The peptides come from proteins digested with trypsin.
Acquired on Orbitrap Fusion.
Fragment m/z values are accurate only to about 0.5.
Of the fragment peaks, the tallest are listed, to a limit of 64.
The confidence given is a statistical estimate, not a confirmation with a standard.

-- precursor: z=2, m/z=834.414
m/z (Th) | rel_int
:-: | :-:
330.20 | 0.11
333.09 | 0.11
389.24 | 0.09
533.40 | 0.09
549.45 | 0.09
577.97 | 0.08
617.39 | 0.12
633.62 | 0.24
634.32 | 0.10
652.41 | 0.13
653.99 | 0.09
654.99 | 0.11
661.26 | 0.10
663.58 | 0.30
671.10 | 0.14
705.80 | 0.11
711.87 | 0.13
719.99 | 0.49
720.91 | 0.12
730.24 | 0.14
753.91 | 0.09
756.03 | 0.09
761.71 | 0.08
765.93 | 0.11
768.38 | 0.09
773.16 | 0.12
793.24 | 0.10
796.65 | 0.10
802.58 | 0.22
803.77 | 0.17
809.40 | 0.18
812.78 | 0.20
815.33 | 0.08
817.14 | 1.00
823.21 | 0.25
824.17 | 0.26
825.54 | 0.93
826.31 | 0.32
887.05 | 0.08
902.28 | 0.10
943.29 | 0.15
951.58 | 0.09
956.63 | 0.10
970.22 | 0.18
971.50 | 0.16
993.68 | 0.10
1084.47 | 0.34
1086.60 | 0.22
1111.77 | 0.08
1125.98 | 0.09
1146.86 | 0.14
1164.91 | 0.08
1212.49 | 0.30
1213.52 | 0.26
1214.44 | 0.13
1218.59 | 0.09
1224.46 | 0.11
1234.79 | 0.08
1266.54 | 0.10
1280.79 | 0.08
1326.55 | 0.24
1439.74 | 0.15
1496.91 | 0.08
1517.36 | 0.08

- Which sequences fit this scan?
  TQLLQNM(+15.99)GNFATASR (secure, 99%)

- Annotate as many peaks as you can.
  333.09 (y3+) | 652.41 (y6+) | 823.21 (y8+) | 970.22 (y9+) | 1084.47 (y10+) | 1212.49 (y11+) | 663.58 (y12++) | 719.99 (y13++) | 902.28 (b8+) | 634.32 (y6-H2O+) | 825.54 (precursor-H2O++) | 1213.52 (y11+ 13C)

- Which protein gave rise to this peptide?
  Tyrosinase copper-binding domain-containing protein (KP509_05G098000, A0A8T2URK9), residues 296 to 310.